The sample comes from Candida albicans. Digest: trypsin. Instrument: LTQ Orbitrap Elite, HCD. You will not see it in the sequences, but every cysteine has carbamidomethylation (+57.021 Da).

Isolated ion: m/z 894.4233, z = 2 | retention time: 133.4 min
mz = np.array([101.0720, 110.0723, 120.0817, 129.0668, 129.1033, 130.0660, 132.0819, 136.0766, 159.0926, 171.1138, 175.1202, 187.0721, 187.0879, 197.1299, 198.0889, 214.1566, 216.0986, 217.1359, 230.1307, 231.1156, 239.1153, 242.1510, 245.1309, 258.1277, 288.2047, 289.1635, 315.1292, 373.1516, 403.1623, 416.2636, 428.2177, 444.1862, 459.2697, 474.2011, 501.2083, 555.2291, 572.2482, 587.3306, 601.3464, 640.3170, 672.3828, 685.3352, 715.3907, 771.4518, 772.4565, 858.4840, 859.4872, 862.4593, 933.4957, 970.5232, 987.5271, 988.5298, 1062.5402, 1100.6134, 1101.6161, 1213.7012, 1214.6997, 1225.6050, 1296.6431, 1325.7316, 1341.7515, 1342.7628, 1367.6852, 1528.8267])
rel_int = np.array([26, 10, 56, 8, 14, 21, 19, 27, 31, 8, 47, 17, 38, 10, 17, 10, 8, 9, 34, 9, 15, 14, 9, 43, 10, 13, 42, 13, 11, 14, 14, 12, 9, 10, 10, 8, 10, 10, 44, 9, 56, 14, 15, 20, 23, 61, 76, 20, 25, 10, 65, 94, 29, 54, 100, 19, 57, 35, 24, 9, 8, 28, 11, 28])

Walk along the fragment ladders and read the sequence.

The neutral mass calculated from the precursor m/z 894.4233 and charge 2+ is 1786.832 Da.

The y series goes from the C-terminus, and its starting value is water plus a proton (19.018):
y1 175.1202: +156.1024 = R
y2 289.1635: +114.0433 = N
y4 459.2697: +170.1062 = a gap that may be A + V, or G + L/I (this step gives no order)
y5 587.3306: +128.0609 = Q
y6 715.3907: +128.0601 = Q
y7 862.4593: +147.0686 = F
y8 933.4957: +71.0364 = A
y9 1062.5402: +129.0445 = E
y10 1225.6050: +163.0648 = Y
y11 1296.6431: +71.0381 = A
y12 1367.6852: +71.0421 = A
From the end of the y ladder to the whole peptide (MH+): 420.15 = unidentified residues

That gives [420.15 Da]AAYEAFQQ[170.1062 Da]NR; these steps do not settle the rest.

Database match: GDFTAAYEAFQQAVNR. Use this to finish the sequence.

- GDFT: calculated 420.164, observed 420.15
- AV: calculated 170.106, observed 170.1062
Calculated mass 1786.827 Da; observed 1786.832 Da.

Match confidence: 99%
Peak assignments:
mz,ion
101.0720,immonium Q
120.0817,immonium F
136.0766,immonium Y
175.1202,y1
289.1635,y2
403.1623,b4-H2O
459.2697,y4
474.2011,b5-H2O
587.3306,y5
640.3170,y11-NH3^2+
715.3907,y6
862.4593,y7
933.4957,y8
1062.5402,y9
1225.6050,y10
1296.6431,y11
1367.6852,y12
Probably mixed in: AWGEQLLESVAGQQIR [z=2] - b2 258.1277, y2 288.2047, y3 416.2636, b5 572.2482, y5 601.3464, y6 672.3828, b6 685.3352, y7 771.4518, y8 858.4840, y9 987.5271, y10 1100.6134, y11 1213.7012, y12 1341.7515